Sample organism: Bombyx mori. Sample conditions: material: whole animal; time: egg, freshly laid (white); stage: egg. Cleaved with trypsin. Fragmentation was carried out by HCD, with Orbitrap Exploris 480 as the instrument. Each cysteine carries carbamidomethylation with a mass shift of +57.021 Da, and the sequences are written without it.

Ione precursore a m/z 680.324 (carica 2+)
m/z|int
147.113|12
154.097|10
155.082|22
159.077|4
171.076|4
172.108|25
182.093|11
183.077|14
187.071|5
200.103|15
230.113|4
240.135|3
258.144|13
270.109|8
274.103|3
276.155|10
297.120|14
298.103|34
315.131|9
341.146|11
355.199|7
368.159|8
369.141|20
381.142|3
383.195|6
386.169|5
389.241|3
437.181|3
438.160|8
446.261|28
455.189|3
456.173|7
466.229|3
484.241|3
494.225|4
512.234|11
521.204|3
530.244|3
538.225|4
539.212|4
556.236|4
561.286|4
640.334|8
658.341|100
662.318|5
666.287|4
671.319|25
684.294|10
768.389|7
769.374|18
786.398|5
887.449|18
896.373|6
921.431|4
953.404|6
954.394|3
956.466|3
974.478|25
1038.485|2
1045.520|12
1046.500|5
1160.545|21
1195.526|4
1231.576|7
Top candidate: QADASTQPDGLEK, probability 99%
PTMs: none
Molecular formula: C55H90N16O24
Protein match: Uncharacterized protein (101744109, A0A8R1WIC9)
Protein's organism: Bombyx mori
Order not shown by the fragments: none
Peak annotations: 147.11 (y1), 159.08 (internal-AS), 172.11 (a2), 182.09 (b2-H2O), 183.08 (b2-NH3), 187.07 (internal-AD), 200.10 (b2), 230.11 (internal-TQ), 258.14 (y2-H2O), 270.11 (internal-PDG), 274.10 (internal-DAS), 276.16 (y2), 297.12 (b3-H2O), 298.10 (b3-NH3), 315.13 (b3), 341.15 (internal-QPD), 368.16 (b4-H2O), 369.14 (b4-NH3), 383.20 (internal-PDGL), 386.17 (b4), 389.24 (y3), 446.26 (y4), 455.19 (b5-H2O), 456.17 (b5-NH3), 512.23 (internal-PDGLE), 556.24 (b6-H2O), 561.29 (y5), 640.33 (y6-H2O), 658.34 (y6), 671.32 (precursor-H2O++), 684.29 (b7-H2O), 768.39 (y7-H2O), 769.37 (y7-NH3), 786.40 (y7), 887.45 (y8), 896.37 (b9-H2O), 953.40 (b10-H2O), 956.47 (y9-H2O), 974.48 (y9), 1045.52 (y10), 1160.55 (y11), 1195.53 (b12-H2O), 1231.58 (y12)